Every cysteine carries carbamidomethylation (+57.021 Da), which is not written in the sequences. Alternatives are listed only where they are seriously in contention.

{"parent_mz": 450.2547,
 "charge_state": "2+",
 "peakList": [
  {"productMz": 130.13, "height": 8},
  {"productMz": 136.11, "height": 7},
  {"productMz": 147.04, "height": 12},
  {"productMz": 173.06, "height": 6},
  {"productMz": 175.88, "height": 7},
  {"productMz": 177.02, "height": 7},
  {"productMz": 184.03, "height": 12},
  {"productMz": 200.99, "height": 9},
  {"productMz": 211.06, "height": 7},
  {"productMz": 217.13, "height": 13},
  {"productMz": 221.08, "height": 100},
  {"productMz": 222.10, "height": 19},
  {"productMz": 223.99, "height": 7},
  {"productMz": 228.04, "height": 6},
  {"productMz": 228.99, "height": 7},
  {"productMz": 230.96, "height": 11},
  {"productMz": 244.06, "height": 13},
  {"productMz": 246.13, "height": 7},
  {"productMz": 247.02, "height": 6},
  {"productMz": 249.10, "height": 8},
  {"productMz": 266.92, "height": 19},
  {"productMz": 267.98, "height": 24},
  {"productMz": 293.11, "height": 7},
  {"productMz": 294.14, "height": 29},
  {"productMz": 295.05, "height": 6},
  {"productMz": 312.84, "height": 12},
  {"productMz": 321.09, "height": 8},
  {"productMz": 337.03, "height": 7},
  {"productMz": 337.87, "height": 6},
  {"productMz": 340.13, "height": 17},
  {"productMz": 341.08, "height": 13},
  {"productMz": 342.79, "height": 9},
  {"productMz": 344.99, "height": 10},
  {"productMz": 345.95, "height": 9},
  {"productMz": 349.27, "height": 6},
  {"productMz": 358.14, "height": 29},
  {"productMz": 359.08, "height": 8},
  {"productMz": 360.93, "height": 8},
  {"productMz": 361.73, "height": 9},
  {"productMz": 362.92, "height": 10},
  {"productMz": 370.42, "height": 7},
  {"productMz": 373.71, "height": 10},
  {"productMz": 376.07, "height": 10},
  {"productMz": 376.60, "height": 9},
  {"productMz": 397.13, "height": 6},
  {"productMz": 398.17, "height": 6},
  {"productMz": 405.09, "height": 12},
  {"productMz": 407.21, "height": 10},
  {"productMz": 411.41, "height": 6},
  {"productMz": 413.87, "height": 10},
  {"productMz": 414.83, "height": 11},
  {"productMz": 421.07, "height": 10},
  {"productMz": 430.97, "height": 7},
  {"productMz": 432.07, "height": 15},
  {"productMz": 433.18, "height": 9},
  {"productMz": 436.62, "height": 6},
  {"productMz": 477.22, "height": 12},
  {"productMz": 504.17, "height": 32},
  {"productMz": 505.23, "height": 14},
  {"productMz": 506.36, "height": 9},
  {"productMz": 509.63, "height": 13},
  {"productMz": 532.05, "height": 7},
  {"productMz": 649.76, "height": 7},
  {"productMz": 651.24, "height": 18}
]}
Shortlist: {"TFFPLFK": 0.98}
Elemental formula: C48H66N8O9; Matched intensity: 30%; Taxon: Trichodesmium erythraeum; Precursor neutral mass: 898.495 Da; Order taken from the database: T1-F2
Assigned peaks: 147.04 y1; 221.08 a2; 230.96 b2-H2O; 249.10 b2; 294.14 y2; 407.21 y3; 504.17 y4; 505.23 y4 13C; 651.24 y5

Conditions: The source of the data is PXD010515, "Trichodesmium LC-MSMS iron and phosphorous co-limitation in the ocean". The sample material stems from Trichodesmium erythraeum IMS101. Digestion of the proteins employed trypsin. MS/MS acquired on Orbitrap Fusion. Fragments were measured at unit resolution, so match them within 0.5 m/z.